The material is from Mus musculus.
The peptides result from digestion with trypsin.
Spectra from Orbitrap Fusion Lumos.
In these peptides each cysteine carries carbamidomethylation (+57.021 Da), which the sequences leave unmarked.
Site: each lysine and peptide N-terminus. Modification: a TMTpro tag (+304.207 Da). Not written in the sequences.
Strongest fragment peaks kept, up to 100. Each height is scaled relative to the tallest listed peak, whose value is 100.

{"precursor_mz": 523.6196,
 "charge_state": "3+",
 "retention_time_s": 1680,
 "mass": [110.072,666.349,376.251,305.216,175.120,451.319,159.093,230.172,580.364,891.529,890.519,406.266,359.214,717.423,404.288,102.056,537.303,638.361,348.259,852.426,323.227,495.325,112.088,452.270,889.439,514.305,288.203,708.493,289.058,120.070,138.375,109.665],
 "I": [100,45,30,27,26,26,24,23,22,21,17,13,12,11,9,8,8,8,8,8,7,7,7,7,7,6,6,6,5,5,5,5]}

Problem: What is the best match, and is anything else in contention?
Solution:
  TMEWHEK, 99%

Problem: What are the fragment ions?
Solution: 451.32 y1, 580.36 y2, 717.42 y3, 359.21 y3^2, 406.27 b1, 537.30 b2, 666.35 b3, 852.43 b4, 102.06 imm E, 110.07 imm H, 159.09 imm W, 305.22 cleaved tag

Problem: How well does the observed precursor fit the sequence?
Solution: m/z calculated: 523.6177. Resulting error: +3.6 ppm.